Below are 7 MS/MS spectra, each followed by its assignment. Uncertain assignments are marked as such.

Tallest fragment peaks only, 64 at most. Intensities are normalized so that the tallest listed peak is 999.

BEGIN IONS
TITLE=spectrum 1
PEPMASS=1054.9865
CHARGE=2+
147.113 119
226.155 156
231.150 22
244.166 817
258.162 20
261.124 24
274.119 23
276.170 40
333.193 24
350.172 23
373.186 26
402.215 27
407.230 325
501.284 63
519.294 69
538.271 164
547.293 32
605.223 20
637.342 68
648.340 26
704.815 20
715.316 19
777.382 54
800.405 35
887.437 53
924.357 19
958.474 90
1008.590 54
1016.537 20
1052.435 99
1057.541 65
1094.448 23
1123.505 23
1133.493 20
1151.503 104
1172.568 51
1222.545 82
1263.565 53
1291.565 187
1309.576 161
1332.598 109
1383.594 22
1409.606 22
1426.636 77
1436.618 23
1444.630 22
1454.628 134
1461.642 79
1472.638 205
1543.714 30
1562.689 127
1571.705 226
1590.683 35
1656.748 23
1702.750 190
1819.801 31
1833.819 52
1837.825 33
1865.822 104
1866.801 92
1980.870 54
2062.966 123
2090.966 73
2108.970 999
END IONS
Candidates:
1. KFGSVT[+27.9949]EC[+57.0215]DVASYVMYPK, 0.90
Mods: formylation on T6 and carbamidomethylation on C8; Molecular formula: C94H141N21O30S2; Calculated monoisotopic mass: 2107.9595 Da; Precursor error: -0.5 ppm; Cleavages seen: 16 of 17; Organism: Sordaria macrospora; Precursor neutral mass: 2107.958 Da
What each peak is: 147.113 y1, 226.155 y2-H2O, 244.166 y2, 258.162 b2-H2O, 261.124 int(YP), 276.170 b2, 333.193 b3, 350.172 int(SYV), 402.215 b4-H2O, 407.230 y3, 501.284 b5-H2O, 519.294 b5, 538.271 y4, 637.342 y5, 648.340 b6, 777.382 b7, 800.405 y6, 887.437 y7, 958.474 y8, 1052.435 b9, 1057.541 y9, 1123.505 a10, 1133.493 b10-H2O, 1151.503 b10, 1172.568 y10, 1222.545 b11, 1291.565 b12-H2O, 1309.576 b12, 1332.598 y11, 1454.628 b13-H2O, 1461.642 y12, 1472.638 b13, 1543.714 a14, 1571.705 b14, 1590.683 y13, 1702.750 b15, 1833.819 y16, 1837.825 a16, 1865.822 b16, 1980.870 y17, 2108.970 p

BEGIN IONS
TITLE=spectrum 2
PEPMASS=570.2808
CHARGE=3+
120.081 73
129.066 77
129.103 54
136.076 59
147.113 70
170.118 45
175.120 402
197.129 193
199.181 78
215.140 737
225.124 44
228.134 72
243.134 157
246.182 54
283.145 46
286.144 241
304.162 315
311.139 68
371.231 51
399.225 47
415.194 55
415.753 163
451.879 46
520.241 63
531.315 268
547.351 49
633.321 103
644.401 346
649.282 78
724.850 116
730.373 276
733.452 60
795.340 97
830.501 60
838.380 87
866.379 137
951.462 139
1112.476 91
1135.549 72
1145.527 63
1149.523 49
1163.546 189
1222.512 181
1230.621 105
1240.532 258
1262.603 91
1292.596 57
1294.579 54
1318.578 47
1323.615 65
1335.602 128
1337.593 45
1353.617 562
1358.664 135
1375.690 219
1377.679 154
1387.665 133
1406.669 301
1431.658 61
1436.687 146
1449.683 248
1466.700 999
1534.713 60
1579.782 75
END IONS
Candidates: no peptide assigned
Precursor neutral mass: 1707.821 Da

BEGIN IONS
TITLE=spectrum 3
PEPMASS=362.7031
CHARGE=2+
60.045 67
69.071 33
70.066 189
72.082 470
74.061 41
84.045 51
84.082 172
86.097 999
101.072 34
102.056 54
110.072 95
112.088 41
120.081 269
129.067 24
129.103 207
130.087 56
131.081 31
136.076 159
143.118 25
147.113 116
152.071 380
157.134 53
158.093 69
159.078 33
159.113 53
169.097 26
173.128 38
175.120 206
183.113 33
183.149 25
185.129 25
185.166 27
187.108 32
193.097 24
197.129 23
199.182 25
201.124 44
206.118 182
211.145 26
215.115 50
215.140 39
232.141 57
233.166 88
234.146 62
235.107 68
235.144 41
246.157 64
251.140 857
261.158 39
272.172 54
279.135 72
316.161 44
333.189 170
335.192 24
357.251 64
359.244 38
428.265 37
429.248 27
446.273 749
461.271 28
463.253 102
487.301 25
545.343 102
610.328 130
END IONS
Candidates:
1. LFGATSK with an M+1 precursor, 0.65
Precursor neutral mass: 723.392 Da (M+1 peak)
What each peak is: 60.045 imm S, 74.061 imm T, 84.082 imm K-NH3, 86.097 imm L/I, 120.081 imm F, 129.103 y1-H2O, 130.087 y1-NH3, 147.113 y1, 233.166 a2, 234.146 y2, 261.158 b2, 335.192 y3, 463.253 y5, 610.328 y6

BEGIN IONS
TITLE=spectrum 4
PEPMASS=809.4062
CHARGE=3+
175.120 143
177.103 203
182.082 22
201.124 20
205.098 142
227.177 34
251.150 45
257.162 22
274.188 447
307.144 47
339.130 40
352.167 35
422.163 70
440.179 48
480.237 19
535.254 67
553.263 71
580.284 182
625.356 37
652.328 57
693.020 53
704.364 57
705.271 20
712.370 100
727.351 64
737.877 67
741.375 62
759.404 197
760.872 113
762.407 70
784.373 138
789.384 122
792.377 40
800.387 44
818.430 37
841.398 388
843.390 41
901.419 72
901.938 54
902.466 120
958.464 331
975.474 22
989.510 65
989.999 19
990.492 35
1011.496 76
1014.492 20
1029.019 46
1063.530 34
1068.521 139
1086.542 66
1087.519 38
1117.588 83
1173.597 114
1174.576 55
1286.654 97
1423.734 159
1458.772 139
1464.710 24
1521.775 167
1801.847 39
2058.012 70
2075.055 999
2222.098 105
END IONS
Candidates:
1. GFFPD[-18.0106]SGTLVHLSKPQTNEDVR, 0.60
2. GFFPDS[-18.0106]GTLVHLSKPQTNEDVR, 0.10
3. GFFPDSGT[-18.0106]LVHLSKPQTNEDVR, 0.10
Organism: Sordaria macrospora; Precursor neutral mass: 2425.197 Da
What each peak is for the first candidate: 175.120 y1, 177.103 a2, 201.124 int(LS), 205.098 b2, 251.150 int(HL), 257.162 y2-NH3, 274.188 y2, 339.130 int(PD[-18.0106]SG), 352.167 b3, 440.179 int(PD[-18.0106]SGT), 553.263 int(PD[-18.0106]SGTL), 712.370 y12^2+, 741.375 y20^3+, 843.390 y7-H2O, 958.464 y8, 989.510 y18^2+, 1029.019 y19-H2O^2+, 1068.521 b20-NH3^2+, 1086.542 y9, 1173.597 y10, 1423.734 y12, 2058.012 y19-NH3, 2075.055 y19, 2222.098 y20

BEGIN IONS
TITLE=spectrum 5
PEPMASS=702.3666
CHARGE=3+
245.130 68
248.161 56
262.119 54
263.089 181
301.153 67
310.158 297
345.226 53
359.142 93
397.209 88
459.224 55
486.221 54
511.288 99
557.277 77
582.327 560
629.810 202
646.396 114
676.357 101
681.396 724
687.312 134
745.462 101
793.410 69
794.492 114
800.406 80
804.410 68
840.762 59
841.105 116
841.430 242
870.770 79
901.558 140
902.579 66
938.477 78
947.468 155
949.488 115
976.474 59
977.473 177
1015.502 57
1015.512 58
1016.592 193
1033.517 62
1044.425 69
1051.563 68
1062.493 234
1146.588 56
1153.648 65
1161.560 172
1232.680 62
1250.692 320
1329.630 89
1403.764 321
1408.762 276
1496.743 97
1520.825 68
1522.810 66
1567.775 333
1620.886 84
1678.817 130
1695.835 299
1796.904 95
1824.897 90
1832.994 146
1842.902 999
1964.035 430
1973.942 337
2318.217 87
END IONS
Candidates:
1. DILRTVFPVDFIYEGYR with an M+2 precursor, 0.90
Mods: none; Molecular formula: C100H147N23O27; Calculated monoisotopic mass: 2102.0837 Da; Cleavages seen: 6 of 16; Organism: Sordaria macrospora; Precursor neutral mass: 2104.078 Da (M+2 peak)
What each peak is: 459.224 int(FPVD), 582.327 b5-NH3, 629.810 y10^2+, 681.396 b6-NH3, 687.312 y5, 800.406 y6, 947.468 y7, 1062.493 y8, 1161.560 y9

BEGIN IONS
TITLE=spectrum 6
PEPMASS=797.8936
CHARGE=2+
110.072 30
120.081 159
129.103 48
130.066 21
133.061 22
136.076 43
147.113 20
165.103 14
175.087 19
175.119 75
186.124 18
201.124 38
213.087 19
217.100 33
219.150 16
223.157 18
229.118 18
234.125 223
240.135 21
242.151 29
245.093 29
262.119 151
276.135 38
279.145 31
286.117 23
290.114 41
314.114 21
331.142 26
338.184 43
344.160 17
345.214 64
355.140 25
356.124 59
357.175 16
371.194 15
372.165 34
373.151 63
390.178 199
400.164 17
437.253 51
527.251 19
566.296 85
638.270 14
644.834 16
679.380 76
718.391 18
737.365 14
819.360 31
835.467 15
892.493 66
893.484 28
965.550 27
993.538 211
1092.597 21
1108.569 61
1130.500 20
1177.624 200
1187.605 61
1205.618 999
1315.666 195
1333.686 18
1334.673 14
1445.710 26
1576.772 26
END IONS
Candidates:
1. NFQPDTGK[+27.9949]IEVYR, 0.90
Mods: formylation on K8; Molecular formula: C71H107N19O23; Calculated monoisotopic mass: 1593.7787 Da; Precursor error: -3.8 ppm; Cleavages seen: 11 of 12; Organism: Sordaria macrospora; Precursor neutral mass: 1593.773 Da
What each peak is: 120.081 imm F, 136.076 imm Y, 175.119 y1, 201.124 int(EV-CO), 213.087 int(PD), 229.118 int(EV), 234.125 a2, 245.093 b2-NH3, 262.119 b2, 276.135 int(FQ), 338.184 y2, 372.165 b3-H2O, 373.151 b3-NH3, 390.178 b3, 437.253 y3, 527.251 int(PDTGK[+27.9949]), 566.296 y4, 679.380 y5, 835.467 y6, 892.493 y7, 993.538 y8, 1108.569 y9, 1187.605 y10-H2O, 1205.618 y10, 1315.666 y11-H2O, 1333.686 y11

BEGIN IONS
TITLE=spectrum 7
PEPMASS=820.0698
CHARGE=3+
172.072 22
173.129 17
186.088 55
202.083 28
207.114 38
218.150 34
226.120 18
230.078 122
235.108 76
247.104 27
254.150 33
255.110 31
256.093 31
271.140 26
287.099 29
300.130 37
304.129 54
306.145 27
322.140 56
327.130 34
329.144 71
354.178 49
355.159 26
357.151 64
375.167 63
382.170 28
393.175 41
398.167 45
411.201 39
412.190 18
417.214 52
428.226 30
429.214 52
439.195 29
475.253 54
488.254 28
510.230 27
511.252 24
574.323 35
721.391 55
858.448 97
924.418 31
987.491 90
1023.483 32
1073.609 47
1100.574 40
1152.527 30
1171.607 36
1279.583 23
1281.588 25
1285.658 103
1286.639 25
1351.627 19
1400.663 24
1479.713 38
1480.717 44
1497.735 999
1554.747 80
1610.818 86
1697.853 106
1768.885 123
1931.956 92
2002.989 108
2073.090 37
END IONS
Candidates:
1. [+57.0215]-GANGVAYASLPDNAIEHFVEQAK, 0.60
Precursor neutral mass: 2457.188 Da
What each peak is: 172.072 int(NG), 186.088 b2, 202.083 int(DN-CO), 207.114 int(AY-CO), 218.150 y2, 230.078 int(DN), 235.108 int(AY), 271.140 int(NGV), 300.130 b3, 304.129 int(YAS-H2O), 306.145 int(AYA), 322.140 int(YAS), 327.130 int(PDN), 329.144 int(EQA), 357.151 b4, 393.175 int(AYAS), 398.167 int(PDNA), 439.195 b5-NH3, 475.253 y4, 510.230 b6-NH3, 511.252 int(PDNAI), 574.323 y5, 721.391 y6, 858.448 y7, 987.491 y8, 1100.574 y9, 1171.607 y10, 1285.658 y11, 1479.713 y13-H2O, 1480.717 y13-NH3, 1497.735 y13, 1610.818 y14, 1697.853 y15, 1768.885 y16, 1931.956 y17, 2002.989 y18

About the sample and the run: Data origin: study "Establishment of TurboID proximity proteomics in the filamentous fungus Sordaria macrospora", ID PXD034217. Organism: Sordaria macrospora. The study establishes TurboID-based proximity labeling (BioID) in the filamentous fungus Sordaria macrospora, using the STRIPAK complex interactor SCI1 as bait. Four biological replicates of a deletion strain complemented with SCI1-TurboID and four of a control strain expressing free TurboID were biotin-boosted, and biotinylated proteins were affinity-enriched and quantified label-free. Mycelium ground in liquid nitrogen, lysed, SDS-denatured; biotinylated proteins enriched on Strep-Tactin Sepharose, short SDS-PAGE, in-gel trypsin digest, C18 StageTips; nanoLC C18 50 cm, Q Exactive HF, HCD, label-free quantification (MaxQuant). Protease used: trypsin. Instrument: Q Exactive HF. Where isotope peaks gave a fragment's charge, it was converted to its singly charged m/z.